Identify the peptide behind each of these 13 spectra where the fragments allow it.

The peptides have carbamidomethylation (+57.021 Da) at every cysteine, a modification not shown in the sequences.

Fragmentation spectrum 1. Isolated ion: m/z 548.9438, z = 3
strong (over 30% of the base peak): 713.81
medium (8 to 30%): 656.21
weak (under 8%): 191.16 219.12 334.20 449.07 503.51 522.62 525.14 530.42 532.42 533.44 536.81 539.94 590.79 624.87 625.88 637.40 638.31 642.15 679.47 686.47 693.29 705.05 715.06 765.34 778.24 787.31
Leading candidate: AFDMDVLYTGPNR(+10)K(+8)
Estimated confidence: almost certain, 99%
Backbone bonds with an ion: 5 of 13
Fragment assignments:
y4: 532.42
y10²⁺: 590.79
y11²⁺: 656.21
y12²⁺: 713.81
y13²⁺: 787.31
b2: 219.12
b3: 334.20
y12-H2O²⁺: 705.05
a2: 191.16

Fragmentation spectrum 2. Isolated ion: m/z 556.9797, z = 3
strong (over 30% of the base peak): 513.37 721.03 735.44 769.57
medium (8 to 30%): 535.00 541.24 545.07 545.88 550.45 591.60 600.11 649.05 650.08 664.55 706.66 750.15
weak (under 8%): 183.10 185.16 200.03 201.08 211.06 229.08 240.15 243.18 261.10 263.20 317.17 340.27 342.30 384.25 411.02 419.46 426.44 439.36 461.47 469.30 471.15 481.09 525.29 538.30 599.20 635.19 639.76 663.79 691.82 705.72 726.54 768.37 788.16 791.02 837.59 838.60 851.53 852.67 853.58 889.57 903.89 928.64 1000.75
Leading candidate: MPIEVVYGFAQLK(+8)R(+10)
Estimated confidence: almost certain, 99%
Backbone bonds with an ion: 6 of 13
Fragment assignments:
y7: 837.59
y7²⁺: 419.46
y9²⁺: 550.45
y10²⁺: 600.11
y11²⁺: 664.55
y12²⁺: 721.03
y13²⁺: 769.57
y13³⁺: 513.37
b3: 342.30
b4: 471.15
y7 iso1: 838.60

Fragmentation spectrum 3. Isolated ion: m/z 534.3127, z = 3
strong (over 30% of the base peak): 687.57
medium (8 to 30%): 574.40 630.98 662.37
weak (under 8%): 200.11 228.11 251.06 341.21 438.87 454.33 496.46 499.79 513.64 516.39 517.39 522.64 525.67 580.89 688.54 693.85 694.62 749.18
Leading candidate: NILLGVDTQLK(+8)NEK(+8)
Estimated confidence: highly likely, 90%
Backbone bonds with an ion: 3 of 13
Fragment assignments:
y10²⁺: 574.40
y11²⁺: 630.98
y12²⁺: 687.57
b2: 228.11
b3: 341.21
b4: 454.33
a2: 200.11

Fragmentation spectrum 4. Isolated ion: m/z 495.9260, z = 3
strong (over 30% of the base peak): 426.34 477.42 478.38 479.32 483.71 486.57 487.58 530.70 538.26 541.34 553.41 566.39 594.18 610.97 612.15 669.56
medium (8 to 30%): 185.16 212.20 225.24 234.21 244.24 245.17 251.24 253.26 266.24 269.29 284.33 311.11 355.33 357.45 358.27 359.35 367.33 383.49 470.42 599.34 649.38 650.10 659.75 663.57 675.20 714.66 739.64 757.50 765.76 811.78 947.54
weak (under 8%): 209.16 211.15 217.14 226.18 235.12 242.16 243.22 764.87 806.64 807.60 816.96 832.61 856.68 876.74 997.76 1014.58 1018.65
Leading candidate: LR(+10)EEMYDIAGLR(+10)
Estimated confidence: about even, 55%
Fragment assignments:
y1: 185.16
y3: 355.33
y4: 426.34
b4: 538.26
b5: 669.56
b6: 832.61
b7: 947.54
b8²⁺: 530.70
b9²⁺: 566.39

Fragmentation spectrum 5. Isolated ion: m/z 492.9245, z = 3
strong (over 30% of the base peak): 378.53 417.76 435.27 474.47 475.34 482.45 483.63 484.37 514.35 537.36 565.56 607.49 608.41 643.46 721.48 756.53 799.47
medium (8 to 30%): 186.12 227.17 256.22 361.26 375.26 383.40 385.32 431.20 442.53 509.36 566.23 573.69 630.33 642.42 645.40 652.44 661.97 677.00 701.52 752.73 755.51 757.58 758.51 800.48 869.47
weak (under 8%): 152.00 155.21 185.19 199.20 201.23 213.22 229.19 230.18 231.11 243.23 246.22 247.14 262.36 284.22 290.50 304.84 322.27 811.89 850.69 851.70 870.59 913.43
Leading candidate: K(+8)CDPVILEPMMK(+8)
Estimated confidence: almost certain, 98%
Backbone bonds with an ion: 6 of 11
Fragment assignments:
y1: 155.21
y4: 514.35
y5: 643.46
y5²⁺: 322.27
y6: 756.53
y7: 869.47
y7²⁺: 435.27
b4: 509.36
b5: 608.41
b5²⁺: 304.84
b6: 721.48
b6²⁺: 361.26
b7²⁺: 417.76
b8²⁺: 482.45
b11²⁺ or y11-H2O²⁺: 661.97
y6 iso1: 757.58
y7 iso1: 870.59

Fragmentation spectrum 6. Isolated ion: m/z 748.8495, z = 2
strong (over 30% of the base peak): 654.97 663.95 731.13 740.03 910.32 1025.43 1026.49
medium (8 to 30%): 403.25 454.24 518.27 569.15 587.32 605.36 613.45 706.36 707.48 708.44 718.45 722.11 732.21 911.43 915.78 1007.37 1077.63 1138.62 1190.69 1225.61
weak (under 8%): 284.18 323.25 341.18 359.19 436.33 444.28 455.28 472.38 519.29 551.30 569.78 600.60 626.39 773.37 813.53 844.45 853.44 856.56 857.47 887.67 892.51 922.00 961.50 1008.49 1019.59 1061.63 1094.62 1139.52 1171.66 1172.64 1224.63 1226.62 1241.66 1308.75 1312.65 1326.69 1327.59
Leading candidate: AVTSIDGM(ox)TSDFAR(+10)
Estimated confidence: almost certain, 99%
Backbone bonds with an ion: 12 of 13
Fragment assignments:
y3: 403.25
y4: 518.27
y5: 605.36
y6: 706.36
y7: 853.44
y8: 910.32
y9: 1025.43
y10: 1138.62
y10²⁺: 569.78
y11: 1225.61
y11²⁺: 613.45
y12: 1326.69
y12²⁺: 663.95
b4: 359.19
b5: 472.38
b6: 587.32
b9: 892.51
b11: 1094.62
b12: 1241.66
b13: 1312.65
y9-H2O: 1007.37
y12-H2O²⁺: 654.97
b4-H2O: 341.18
b5-H2O: 454.24
b7-H2O: 626.39
b8-H2O: 773.37
b10-H2O: 961.50
a5: 444.28
precursor-H2O²⁺: 740.03
y6 iso1: 707.48
y8 iso1: 911.43
y9 iso1: 1026.49
y10 iso1: 1139.52
y11 iso1: 1226.62
y12 iso1: 1327.59

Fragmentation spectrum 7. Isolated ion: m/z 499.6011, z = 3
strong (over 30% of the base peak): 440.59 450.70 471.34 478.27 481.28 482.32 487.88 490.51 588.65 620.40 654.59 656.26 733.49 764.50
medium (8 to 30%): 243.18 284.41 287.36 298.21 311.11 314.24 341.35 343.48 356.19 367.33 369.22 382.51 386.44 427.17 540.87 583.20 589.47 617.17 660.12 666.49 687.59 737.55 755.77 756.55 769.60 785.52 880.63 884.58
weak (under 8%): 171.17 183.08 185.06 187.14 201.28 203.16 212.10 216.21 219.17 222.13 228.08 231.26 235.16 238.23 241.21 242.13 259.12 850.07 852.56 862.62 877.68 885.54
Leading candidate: no reliable match

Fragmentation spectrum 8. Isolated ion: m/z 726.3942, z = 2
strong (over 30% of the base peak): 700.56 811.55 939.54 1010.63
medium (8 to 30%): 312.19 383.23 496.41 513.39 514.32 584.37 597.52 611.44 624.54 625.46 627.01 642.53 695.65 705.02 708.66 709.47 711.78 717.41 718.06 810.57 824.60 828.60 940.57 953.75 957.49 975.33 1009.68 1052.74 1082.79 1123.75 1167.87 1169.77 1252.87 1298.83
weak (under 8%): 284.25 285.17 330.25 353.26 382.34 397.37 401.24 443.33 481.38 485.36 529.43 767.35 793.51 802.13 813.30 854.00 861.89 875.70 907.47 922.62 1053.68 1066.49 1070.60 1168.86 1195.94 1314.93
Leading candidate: HFDIPTLVICTK(+8)
Estimated confidence: almost certain, 99%
Backbone bonds with an ion: 6 of 11
Fragment assignments:
y4: 529.43
y8: 939.54
y9: 1052.74
y10: 1167.87
y10²⁺: 584.37
y11: 1314.93
b2: 285.17
b4: 513.39
b7: 824.60
y5-NH3: 611.44
y8-NH3: 922.62
b3-H2O: 382.34
a4: 485.36
precursor-H2O²⁺: 717.41
y8 iso1: 940.57
y9 iso1: 1053.68
y10 iso1: 1168.86

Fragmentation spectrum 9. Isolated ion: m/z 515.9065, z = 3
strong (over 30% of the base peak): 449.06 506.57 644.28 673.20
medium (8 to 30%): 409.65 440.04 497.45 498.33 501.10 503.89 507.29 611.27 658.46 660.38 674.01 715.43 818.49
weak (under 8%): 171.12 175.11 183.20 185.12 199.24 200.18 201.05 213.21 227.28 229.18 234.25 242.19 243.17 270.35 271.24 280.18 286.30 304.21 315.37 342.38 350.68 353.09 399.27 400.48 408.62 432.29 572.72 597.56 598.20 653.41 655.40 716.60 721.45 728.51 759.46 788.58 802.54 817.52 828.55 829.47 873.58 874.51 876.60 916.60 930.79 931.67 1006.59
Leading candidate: none found

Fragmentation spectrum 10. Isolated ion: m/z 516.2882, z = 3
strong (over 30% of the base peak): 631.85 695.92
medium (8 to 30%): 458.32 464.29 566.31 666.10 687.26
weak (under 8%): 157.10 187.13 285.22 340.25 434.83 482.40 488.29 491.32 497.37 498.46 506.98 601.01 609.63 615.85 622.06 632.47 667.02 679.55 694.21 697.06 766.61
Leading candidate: GVQMVHESLINALK(+8)
Estimated confidence: highly likely, 90%
Backbone bonds with an ion: 4 of 13
Fragment assignments:
y7: 766.61
y11²⁺: 631.85
y12²⁺: 695.92
y12³⁺: 464.29
b3: 285.22
b9²⁺: 491.32
y12-H2O³⁺: 458.32
b9-H2O²⁺: 482.40
y5 or y10²⁺: 566.31
y12-H2O²⁺ or y12-NH3²⁺: 687.26

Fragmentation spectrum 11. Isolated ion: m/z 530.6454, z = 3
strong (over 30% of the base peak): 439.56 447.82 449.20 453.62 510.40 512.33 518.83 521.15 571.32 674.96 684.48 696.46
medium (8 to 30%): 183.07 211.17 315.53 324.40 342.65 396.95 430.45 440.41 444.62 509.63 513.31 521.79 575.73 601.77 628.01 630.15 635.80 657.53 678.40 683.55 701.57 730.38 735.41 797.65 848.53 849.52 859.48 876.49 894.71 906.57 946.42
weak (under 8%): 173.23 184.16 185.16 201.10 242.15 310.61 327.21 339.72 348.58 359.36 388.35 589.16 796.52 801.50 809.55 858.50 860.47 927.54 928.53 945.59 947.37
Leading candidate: K(+8)K(+8)YEMPIIMLTAK(+8)
Estimated confidence: almost certain, 99%
Backbone bonds with an ion: 6 of 12
Fragment assignments:
y3: 327.21
y4: 440.41
y5: 571.32
y6: 684.48
y6²⁺: 342.65
y7: 797.65
y8: 894.71
y8²⁺: 447.82
b5: 696.46
b7: 906.57
b7²⁺: 453.62
b8²⁺: 510.40
b5-H2O: 678.40
b6-H2O²⁺: 388.35

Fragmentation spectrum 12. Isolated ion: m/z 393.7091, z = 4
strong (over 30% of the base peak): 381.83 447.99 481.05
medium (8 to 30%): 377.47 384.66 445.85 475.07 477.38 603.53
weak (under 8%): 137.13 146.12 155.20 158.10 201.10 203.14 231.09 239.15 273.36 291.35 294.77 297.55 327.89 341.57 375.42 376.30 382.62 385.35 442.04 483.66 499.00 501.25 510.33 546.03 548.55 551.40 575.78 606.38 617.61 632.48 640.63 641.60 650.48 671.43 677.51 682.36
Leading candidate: MVK(+8)DAEVNAEADK(+8)K(+8)
Estimated confidence: almost certain, 99%
Backbone bonds with an ion: 9 of 13
Fragment assignments:
y2: 291.35
y4: 477.38
y5: 606.38
y8²⁺: 445.85
y9²⁺: 510.33
y10²⁺: 546.03
y11²⁺: 603.53
y13³⁺: 481.05
b2: 231.09
b6: 682.36
b12²⁺: 641.60
a2: 203.14
y12³⁺ or b8²⁺: 447.99
b9-H2O²⁺ or y13-H2O³⁺: 475.07

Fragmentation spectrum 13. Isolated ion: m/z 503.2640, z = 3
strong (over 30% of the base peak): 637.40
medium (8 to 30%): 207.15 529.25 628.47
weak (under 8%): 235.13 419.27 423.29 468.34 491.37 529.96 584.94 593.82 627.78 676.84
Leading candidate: SFSEPDASK(+8)LPWK(+8)
Estimated confidence: highly likely, 90%
Backbone bonds with an ion: 2 of 12
Fragment assignments:
y9²⁺: 529.25
y11²⁺: 637.40
b2: 235.13
y11-H2O²⁺: 628.47
a2: 207.15

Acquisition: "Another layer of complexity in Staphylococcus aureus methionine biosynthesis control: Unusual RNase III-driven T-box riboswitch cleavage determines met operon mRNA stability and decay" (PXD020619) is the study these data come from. The sample originates from Staphylococcus aureus subsp. aureus str. Newman. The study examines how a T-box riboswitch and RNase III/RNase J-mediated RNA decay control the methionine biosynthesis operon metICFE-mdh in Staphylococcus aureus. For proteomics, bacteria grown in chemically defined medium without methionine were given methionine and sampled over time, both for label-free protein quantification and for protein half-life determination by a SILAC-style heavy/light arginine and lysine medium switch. Proteins were cut into peptides with trypsin. Fragment tolerance: 0.5 m/z.